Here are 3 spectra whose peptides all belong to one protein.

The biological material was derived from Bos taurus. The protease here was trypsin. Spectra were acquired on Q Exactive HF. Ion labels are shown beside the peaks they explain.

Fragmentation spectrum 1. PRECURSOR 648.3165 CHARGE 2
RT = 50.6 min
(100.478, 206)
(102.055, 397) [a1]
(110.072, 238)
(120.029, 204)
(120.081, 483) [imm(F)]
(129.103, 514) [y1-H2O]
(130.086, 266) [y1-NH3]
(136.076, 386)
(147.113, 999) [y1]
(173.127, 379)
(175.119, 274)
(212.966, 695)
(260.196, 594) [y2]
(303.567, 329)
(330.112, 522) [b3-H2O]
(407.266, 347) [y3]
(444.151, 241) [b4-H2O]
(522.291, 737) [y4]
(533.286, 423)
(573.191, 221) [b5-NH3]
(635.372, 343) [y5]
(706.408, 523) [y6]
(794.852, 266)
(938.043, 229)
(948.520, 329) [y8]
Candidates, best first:
1) EAM[+15.9949]NQALN[+0.9840]FIK - 99%

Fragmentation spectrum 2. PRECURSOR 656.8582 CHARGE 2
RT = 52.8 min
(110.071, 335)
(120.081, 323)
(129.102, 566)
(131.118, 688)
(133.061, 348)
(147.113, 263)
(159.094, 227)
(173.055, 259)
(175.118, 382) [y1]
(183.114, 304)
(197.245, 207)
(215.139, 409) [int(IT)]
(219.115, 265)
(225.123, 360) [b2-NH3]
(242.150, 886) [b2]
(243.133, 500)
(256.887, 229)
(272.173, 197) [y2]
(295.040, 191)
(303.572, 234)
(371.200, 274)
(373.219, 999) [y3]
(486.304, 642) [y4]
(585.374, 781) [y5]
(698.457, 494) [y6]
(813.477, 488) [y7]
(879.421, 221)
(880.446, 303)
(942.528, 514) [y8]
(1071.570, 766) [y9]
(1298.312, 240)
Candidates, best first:
1) LQEEN[+0.9840]LVITPR - 99%

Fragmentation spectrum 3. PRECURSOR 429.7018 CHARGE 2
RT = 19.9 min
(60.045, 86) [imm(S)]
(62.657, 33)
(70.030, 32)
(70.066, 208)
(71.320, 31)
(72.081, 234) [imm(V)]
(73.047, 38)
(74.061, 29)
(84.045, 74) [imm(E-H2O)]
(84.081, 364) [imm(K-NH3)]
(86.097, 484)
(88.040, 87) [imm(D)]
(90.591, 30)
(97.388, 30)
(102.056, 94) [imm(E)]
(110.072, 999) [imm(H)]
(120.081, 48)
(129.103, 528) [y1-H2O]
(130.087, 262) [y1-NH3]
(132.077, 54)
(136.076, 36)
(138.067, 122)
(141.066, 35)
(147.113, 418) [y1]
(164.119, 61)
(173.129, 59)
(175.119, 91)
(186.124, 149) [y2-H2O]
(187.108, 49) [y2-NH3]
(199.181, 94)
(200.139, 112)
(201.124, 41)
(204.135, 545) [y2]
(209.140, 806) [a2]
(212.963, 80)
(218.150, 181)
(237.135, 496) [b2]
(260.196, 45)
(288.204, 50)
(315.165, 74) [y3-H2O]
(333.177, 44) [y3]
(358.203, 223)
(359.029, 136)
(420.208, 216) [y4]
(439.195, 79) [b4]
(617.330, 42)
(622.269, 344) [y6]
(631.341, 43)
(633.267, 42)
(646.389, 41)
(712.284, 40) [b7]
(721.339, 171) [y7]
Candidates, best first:
1) HVSDSEGK - 99%

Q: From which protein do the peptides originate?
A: Villin-1 (VIL1, Q3SZP7).

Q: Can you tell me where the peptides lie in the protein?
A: HVSDSEGK (257-264), EAMNQALNFIK (310-320), LQEENLVITPR (610-620).

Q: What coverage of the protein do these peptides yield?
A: 30 of 827 residues; coverage 4%.